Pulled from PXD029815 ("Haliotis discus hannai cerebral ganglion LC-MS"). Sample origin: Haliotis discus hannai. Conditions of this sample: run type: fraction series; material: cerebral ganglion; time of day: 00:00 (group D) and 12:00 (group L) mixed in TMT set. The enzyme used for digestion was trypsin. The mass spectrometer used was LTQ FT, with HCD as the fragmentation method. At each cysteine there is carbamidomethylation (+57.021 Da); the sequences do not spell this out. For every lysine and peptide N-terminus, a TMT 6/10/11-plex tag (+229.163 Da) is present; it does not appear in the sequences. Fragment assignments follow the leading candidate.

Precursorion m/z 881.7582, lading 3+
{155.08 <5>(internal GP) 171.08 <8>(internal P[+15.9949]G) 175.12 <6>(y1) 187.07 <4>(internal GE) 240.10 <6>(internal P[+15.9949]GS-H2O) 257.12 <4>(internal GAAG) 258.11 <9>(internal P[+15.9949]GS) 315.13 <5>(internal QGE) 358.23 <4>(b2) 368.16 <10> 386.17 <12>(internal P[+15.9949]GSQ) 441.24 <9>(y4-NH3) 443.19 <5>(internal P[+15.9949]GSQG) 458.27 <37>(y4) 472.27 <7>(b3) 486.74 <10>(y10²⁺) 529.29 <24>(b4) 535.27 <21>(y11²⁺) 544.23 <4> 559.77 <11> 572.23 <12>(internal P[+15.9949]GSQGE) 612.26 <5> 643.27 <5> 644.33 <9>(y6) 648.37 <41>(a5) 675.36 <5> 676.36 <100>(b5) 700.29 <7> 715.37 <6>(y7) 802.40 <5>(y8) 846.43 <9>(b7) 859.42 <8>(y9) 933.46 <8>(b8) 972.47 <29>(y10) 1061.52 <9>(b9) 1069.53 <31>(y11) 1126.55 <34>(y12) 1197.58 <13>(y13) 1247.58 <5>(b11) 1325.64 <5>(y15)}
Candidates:
#1 GANGFP[+15.9949]GSQGEAGAAGPP[+15.9949]GSAGEP[+15.9949]GLR: 75%
Observed mass: 2642.253 Da